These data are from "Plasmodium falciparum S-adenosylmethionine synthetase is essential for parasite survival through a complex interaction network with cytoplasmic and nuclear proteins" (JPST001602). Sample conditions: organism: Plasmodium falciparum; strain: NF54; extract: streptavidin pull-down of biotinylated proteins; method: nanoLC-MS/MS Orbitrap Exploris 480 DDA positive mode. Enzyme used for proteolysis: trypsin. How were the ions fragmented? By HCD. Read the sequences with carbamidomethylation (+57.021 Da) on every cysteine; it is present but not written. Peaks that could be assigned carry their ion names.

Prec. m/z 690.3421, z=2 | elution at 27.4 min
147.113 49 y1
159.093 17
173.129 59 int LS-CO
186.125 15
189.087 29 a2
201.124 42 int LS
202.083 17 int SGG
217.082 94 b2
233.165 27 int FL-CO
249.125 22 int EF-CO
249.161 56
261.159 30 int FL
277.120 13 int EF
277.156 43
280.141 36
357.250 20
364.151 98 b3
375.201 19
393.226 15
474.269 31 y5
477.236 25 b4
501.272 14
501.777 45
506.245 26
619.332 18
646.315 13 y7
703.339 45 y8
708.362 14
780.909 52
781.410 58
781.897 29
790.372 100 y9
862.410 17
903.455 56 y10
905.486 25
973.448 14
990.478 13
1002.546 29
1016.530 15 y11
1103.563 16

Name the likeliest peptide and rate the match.
1) SEFLLSGGN[+0.9840]GGNVK (prob. 85%)